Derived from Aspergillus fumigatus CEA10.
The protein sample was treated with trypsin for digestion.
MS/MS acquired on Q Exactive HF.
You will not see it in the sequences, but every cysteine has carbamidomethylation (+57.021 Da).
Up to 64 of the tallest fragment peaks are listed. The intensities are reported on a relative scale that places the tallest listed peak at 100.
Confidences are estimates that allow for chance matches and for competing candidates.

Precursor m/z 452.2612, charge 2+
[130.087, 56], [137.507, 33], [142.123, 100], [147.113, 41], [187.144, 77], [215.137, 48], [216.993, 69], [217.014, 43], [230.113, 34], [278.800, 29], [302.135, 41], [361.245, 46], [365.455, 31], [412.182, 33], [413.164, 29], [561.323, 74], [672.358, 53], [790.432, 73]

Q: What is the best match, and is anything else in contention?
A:
#1 ITQAETIK [near certain]

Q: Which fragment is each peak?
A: 147.113 [y1]; 361.245 [y3]; 561.323 [y5]; 790.432 [y7]; 215.137 [b2]; 130.087 [y1-NH3]; 672.358 [y6-NH3]; 187.144 [a2]; 230.113 [int(TQ)]; 302.135 [int(AET)]

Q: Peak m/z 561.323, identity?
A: That peak, m/z 561.323, is y5: the last 5 residues (AETIK), charge 1+.